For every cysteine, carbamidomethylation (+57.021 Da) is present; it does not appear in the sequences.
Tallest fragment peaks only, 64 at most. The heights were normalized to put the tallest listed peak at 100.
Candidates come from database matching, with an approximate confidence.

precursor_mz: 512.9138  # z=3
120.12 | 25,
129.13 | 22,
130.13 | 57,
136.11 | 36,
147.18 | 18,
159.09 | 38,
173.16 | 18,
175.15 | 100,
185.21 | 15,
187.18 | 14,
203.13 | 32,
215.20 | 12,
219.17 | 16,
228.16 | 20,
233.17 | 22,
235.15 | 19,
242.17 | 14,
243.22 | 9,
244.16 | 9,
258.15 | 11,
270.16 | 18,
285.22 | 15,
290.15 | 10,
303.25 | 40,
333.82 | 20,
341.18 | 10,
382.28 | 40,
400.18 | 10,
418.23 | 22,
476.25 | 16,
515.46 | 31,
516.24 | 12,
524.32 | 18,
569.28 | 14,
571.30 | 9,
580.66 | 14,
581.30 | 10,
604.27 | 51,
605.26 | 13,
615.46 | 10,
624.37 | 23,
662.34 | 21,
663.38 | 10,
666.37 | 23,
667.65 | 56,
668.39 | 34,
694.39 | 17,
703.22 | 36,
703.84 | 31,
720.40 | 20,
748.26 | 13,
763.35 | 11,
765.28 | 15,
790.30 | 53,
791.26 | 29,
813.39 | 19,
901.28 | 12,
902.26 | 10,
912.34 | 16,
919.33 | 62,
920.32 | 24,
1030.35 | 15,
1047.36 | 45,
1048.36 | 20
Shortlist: {"MASSIQEWWDRK": "99%"}
Theoretical neutral mass: 1535.7191 Da
Matched intensity: 50%
Bond coverage: 11 of 11
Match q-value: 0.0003
Protein match: Integrator complex subunit 6 (IntS6, Q9W485)
Organism: Drosophila melanogaster
Neutral mass: 1535.720 Da
Assignments: y1 +K at 147.18; y2 +R at 303.25; y3 +D at 418.23; y4 +W at 604.27; y5 +W at 790.30; y6 +E at 919.33; y7 +Q at 1047.36; y7^2 at 524.32; y8^2 +I at 580.66; y9^2 +S at 624.37; y10^2 +S at 667.65; y11^2 +A at 703.22; b2 +MA at 203.13; b3 +S at 290.15; y1-H2O at 129.13; y2-H2O at 285.22; y3-H2O at 400.18; a2 at 175.15; imm. W at 159.09; y4+i at 605.26; y5+i at 791.26; y6+i at 920.32; y7+i at 1048.36

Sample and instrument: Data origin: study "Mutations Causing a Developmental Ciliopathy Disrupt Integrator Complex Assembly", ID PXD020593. The study covers Drosophila melanogaster and Homo sapiens. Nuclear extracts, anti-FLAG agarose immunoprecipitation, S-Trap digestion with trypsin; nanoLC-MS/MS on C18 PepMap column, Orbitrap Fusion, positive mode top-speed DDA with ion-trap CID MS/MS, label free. The digesting enzyme was trypsin. Recorded on Orbitrap Fusion. Fragment tolerance: 0.5 m/z.